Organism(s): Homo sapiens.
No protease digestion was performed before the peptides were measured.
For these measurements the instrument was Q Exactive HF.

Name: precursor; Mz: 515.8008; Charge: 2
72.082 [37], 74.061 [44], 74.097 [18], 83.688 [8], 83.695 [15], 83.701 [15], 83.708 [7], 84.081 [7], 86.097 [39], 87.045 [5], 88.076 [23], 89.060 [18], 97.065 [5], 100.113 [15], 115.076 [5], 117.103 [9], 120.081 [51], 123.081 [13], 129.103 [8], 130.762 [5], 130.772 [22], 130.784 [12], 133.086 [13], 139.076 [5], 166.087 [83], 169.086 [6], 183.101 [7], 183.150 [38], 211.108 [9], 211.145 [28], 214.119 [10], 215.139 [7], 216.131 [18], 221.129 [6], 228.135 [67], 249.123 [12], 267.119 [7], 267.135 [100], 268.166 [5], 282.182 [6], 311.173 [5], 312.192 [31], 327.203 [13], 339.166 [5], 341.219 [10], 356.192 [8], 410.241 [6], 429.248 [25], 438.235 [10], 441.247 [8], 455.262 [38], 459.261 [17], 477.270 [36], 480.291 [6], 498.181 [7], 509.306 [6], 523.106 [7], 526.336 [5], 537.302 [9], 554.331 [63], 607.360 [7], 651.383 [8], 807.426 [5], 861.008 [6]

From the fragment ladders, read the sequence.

Precursor m/z 515.8008 at 2+ works out to 1029.587 Da neutral mass.

The y series is read from the C-terminus and starts from water plus a proton (19.018):
y1 166.087: +147.069 = F
y2 267.135: +101.048 = T
y4 477.270: +210.135 = tentatively L/I + P, order unknown
From the last y ion up to MH+: 553.32 = residues not identified by this step

b ladder, starting at 1.007 for a proton, read from the N-terminus:
b2 228.135: +227.128 = tentatively A + R, or L/I + N, or Q + V, order unknown
b3 341.219: +113.084 = L/I
b4 455.262: +114.043 = N
b5 554.331: +99.069 = V
b6 651.383: +97.052 = P
What is left from the last b ion to MH+ less water: 361.20 = residues not identified by this step

From b 651.383, y 267.135 and the neutral mass: 113.08 = L/I

What the steps support is <227.128>LNVPLTF; they leave the rest open. L stands for leucine or isoleucine, which have the same mass.

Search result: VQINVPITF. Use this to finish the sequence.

The gap of 227.128 is VQ, calculated 227.127.
The peptide's calculated mass is 1029.586 Da.

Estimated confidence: firm
Peaks accounted for: 166.087 y1, 267.135 y2, 477.270 y4, 228.135 b2, 341.219 b3, 455.262 b4, 554.331 b5, 651.383 b6, 249.123 y2-H2O, 459.261 y4-H2O, 211.108 b2-NH3, 438.235 b4-NH3, 537.302 b5-NH3, 526.336 a5, 183.150 int(PI-CO), 211.145 int(PI), 214.119 int(NV), 215.139 int(IT), 311.173 int(NVP), 312.192 int(PIT), 327.203 int(INV), 356.192 int(QIN), 72.082 immonium V, 74.061 immonium T, 86.097 immonium L/I, 120.081 immonium F